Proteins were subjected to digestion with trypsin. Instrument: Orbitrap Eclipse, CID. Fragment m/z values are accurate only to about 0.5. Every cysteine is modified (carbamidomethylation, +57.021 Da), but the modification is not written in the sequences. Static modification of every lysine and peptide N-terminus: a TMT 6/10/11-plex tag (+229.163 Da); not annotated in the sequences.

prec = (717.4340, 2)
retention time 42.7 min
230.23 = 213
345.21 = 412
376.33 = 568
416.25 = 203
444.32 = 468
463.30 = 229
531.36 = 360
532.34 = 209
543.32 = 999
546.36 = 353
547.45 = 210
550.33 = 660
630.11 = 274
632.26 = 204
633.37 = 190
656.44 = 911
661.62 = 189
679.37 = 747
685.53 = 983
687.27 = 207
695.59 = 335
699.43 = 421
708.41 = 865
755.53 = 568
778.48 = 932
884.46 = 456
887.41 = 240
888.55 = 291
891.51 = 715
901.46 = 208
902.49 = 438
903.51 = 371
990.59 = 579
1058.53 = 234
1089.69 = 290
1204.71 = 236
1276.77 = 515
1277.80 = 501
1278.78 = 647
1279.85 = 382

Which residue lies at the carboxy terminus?
It is lysine (K).

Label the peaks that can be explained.
345.21 -> b_1; 376.33 -> y_1; 416.25 -> a_2; 444.32 -> b_2; 463.30 -> y_2; 543.32 -> b_3; 550.33 -> y_3; 656.44 -> b_4; 679.37 -> y_4; 708.41 -> precursor-H2O++; 755.53 -> b_5; 778.48 -> y_5; 884.46 -> b_6; 891.51 -> y_6; 990.59 -> y_7; 1058.53 -> b_8; 1089.69 -> y_8

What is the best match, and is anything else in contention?
DVVIVESSK
Estimated confidence: 99%

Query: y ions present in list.
y1, y2, y3, y4, y5, y6, y7 and y8.